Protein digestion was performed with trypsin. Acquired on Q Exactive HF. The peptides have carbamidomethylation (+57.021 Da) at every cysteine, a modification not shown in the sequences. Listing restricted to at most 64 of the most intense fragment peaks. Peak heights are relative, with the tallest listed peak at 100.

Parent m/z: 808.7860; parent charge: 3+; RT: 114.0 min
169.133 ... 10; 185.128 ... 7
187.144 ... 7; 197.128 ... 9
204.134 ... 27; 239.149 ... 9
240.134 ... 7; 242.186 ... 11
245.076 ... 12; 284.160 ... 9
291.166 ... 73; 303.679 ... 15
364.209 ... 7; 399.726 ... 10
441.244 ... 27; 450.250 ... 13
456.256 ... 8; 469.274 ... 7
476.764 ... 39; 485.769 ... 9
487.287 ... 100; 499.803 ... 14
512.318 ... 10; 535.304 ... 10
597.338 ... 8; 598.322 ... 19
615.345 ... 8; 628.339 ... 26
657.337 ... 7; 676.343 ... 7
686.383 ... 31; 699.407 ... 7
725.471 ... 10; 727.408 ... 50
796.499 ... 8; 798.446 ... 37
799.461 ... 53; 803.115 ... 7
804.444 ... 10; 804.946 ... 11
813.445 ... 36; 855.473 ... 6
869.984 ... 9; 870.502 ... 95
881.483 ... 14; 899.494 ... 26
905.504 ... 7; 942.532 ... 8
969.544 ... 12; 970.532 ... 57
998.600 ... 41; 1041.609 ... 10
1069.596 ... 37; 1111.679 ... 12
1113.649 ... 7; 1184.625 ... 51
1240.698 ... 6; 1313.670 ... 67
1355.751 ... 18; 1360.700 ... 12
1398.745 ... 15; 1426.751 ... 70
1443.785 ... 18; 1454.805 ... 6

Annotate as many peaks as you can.
204.13: y2 | 291.17: y3 | 487.29: y5 | 615.35: y6 | 686.38: y7 | 799.46: y8 | 870.50: y9 | 998.60: y10 | 499.80: y10(2+) | 1111.68: y11 | 1355.75: y13 | 456.26: b4 | 628.34: b6 | 727.41: b7 | 364.21: b7(2+) | 798.45: b8 | 399.73: b8(2+) | 899.49: b9 | 450.25: b9(2+) | 970.53: b10 | 485.77: b10(2+) | 1069.60: b11 | 535.30: b11(2+) | 1184.63: b12 | 1313.67: b13 | 657.34: b13(2+) | 1426.75: b14 | 813.45: b16(2+) | 869.98: b17(2+) | 905.50: b18(2+) | 969.54: b19(2+) | 469.27: y5-H2O | 597.34: y6-H2O | 598.32: y6-NH3 | 881.48: b9-H2O | 441.24: b9-H2O(2+) | 476.76: b10-H2O(2+) | 804.44: b16-H2O(2+) | 942.53: a10 | 1041.61: a11 | 803.12: precursor-NH3(3+) | 169.13: int. PV-CO | 185.13: int. AI | 197.13: int. PV | 242.19: int. LK | 245.08: int. DE | 284.16: int. PVS | 804.95: b16-H2O(2+) 13C

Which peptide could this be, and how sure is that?
RGIETAVATAVDELKAIAQPVSGK
Assignment confidence: 0.99

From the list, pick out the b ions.
b4, b6, b7, b8, b9, b10, b11, b12, b13, b14, b16, b17, b18 and b19.

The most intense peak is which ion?
m/z 487.287: y5, the last 5 residues (PVSGK), charge 1+.